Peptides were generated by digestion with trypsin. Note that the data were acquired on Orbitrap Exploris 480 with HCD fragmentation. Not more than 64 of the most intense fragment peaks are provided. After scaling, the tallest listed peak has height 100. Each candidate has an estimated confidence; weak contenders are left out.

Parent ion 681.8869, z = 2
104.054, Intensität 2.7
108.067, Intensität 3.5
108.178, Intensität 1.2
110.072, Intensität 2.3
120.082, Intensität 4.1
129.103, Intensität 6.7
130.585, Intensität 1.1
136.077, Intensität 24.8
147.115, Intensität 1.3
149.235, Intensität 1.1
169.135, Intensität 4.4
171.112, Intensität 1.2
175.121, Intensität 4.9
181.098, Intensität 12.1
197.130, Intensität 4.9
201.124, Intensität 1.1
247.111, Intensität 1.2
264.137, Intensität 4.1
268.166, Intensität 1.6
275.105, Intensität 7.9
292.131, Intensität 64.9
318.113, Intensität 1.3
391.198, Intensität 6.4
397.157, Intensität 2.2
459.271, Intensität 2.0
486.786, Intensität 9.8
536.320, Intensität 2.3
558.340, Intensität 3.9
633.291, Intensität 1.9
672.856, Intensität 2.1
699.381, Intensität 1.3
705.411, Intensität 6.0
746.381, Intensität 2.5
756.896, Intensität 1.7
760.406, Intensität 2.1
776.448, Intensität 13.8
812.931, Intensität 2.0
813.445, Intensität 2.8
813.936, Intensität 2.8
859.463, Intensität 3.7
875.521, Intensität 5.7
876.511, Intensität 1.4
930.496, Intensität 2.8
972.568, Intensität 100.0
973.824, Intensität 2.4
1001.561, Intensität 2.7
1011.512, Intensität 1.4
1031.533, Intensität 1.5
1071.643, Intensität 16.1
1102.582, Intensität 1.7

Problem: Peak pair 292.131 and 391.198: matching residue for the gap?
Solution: The difference is 99.067, which corresponds to valine (V), residue mass 99.068.

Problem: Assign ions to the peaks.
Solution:
ion	m/z
y1 +R	175.121
y4 +NVA	459.271
y5 +V	558.340
y6 +F	705.411
y7 +A	776.448
y8 +V	875.521
y9 +P	972.568
y9++	486.786
y10 +V	1071.643
y10++	536.320
b2 +YQ	292.131
b3 +V	391.198
b2-NH3	275.105
a2	264.137
internal-VP-CO	169.135
internal-VA	171.112
internal-VP	197.130
internal-PVA	268.166
immonium F	120.082
immonium Y	136.077

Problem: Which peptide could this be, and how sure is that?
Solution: {"YQVPVAFVNVAR": 0.99}

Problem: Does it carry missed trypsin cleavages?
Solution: Zero.